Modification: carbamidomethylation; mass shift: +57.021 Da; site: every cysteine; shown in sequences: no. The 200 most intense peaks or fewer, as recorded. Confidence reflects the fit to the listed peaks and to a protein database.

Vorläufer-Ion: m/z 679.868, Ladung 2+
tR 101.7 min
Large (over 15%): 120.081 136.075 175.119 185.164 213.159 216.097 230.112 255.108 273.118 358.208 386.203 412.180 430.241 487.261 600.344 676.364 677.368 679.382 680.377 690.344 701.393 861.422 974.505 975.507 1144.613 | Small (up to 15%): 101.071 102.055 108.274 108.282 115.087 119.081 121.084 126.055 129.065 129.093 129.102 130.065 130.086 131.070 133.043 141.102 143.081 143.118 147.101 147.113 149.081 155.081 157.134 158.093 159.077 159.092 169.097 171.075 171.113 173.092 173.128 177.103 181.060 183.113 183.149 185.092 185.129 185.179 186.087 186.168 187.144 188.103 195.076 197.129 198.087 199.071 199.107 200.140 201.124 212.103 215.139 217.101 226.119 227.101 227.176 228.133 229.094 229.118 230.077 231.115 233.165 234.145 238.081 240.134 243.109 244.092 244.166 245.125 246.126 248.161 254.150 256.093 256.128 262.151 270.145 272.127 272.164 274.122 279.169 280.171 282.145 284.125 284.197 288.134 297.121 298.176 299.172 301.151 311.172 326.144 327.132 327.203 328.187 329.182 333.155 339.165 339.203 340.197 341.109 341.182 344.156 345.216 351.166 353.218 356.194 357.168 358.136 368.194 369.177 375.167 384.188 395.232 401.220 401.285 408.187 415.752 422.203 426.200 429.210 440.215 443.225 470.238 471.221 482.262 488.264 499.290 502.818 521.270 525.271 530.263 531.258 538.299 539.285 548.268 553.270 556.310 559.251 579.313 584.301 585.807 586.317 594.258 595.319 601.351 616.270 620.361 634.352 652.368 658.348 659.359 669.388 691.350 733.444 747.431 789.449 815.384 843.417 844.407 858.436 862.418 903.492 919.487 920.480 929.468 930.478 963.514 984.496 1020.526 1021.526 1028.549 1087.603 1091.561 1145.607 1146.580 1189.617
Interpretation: VLDQNIPPSFTK, probability 99%
Formula: C62H99N15O19
Calculated mass: 1357.7242 Da
Share of listed intensity explained: 19%
Bonds covered: 10 of 11
Protein match: Titin (TTN, Q8WZ42)
Observed mass: 1357.721 Da
Fragment annotation:
y6 676.36
immonium F 120.08
a2 185.16
y6 13C 677.37
b2 213.16
y5 579.31
y1-H2O 129.10
y1 147.11
immonium Q 101.07
y6-H2O 658.35
y7 789.45
y4 482.26
y2 248.16
y1-NH3 130.09
y10 1146.58
immonium F 13C 121.08
y3 395.23
a2 13C 186.17
b5-NH3 553.27
y8 903.49
b3 328.19

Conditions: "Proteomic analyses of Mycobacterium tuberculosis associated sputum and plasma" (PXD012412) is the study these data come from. Species listed for the study: Mycobacterium tuberculosis and Homo sapiens. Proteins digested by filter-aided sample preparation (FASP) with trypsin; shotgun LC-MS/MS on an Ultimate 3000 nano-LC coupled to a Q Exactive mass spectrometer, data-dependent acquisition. Recorded for this sample: extract: FASP tryptic digest. Digested with trypsin. The instrument in this experiment was Q Exactive; ions were fragmented by HCD.